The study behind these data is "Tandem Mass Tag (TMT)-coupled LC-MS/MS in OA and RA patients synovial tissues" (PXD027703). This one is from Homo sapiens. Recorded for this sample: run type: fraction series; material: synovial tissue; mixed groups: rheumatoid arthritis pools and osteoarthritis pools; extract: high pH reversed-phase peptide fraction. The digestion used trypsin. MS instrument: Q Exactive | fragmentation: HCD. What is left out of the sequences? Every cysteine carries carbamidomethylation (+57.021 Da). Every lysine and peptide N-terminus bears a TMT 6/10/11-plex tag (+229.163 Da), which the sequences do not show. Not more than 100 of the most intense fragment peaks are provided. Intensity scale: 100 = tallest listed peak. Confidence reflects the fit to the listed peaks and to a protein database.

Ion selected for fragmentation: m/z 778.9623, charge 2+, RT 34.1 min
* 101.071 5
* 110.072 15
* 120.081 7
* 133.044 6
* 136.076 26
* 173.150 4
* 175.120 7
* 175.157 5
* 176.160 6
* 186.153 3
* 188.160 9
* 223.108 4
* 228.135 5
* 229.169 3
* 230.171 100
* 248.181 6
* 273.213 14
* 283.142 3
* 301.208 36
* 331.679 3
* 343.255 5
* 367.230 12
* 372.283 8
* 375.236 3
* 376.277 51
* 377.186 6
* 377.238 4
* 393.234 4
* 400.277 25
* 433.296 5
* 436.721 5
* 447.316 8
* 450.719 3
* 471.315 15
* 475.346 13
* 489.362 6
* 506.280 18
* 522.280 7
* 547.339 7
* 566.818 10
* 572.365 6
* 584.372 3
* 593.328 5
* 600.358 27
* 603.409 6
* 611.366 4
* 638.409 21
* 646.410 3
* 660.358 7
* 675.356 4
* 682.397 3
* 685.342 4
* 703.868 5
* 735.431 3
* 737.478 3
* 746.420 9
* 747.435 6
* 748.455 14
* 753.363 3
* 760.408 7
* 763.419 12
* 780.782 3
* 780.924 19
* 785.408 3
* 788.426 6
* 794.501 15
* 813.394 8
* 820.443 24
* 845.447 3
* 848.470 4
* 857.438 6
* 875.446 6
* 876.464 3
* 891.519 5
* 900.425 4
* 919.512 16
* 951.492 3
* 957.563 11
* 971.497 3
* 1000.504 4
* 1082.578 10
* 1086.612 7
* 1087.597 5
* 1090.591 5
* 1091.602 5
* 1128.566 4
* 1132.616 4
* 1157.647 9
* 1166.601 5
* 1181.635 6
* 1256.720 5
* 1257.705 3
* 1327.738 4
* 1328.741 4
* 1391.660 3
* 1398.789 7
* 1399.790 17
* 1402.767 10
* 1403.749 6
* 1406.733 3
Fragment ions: y1 (376.28); y2 (475.35); y3 (638.41); y4 (737.48); y5 (794.50); y6 (957.56); y7 (1086.61); y8 (1157.65); y9 (1256.72); b1 (301.21); b2 (400.28); b3 (471.32); b4 (600.36); b5 (763.42); b6 (820.44); b7 (919.51); b8 (1082.58); b9 (1181.64); a1 (273.21); a2 (372.28); a4 (572.37); a5 (735.43); a7 (891.52); imm(Y) (136.08); whole tag (230.17)
Assignment: AVAEYGVYVK
Reliability: 99%
Molecular formula: C68[13C]8H119N13[15N]2O19
Mass error: +5.4 ppm
Bonds covered: 9 of 9
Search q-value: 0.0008
Neutral mass: 1555.910 Da
Peptide ends: one end was not made by the enzyme
Order taken from the database: none